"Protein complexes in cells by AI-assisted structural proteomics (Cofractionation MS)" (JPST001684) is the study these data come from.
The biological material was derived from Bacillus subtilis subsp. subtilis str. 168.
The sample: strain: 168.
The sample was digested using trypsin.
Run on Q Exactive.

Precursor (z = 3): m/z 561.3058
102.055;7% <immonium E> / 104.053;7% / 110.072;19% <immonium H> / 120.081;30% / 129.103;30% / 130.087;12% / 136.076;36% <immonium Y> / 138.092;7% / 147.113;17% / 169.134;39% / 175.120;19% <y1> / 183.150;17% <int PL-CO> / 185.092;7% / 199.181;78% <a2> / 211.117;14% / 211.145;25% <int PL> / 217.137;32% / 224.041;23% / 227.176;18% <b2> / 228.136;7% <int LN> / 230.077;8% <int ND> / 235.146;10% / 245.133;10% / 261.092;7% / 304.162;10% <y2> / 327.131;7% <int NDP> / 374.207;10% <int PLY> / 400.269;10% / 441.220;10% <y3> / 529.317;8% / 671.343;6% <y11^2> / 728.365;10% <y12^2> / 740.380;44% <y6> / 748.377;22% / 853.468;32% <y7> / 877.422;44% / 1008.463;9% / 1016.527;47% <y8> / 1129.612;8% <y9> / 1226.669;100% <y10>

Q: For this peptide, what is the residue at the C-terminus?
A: Arginine, symbol R.

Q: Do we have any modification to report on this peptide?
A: No reportable modification.

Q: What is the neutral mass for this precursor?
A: Evaluating 3 × (m/z − 1.00728) gives 1680.896 Da.

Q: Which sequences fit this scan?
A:
#1 LLNDPLYIGNKHER, near certain

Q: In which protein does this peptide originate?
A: NAD-dependent malic enzyme 2 (maeA, P45868), residues 224 to 237.

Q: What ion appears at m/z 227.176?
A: The signal at m/z 227.176 is annotated b2: the first 2 residues (LL), charge 1+.

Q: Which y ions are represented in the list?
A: y1, y2, y3, y6, y7, y8, y9, y10, y11 and y12.

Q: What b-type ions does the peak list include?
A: b2.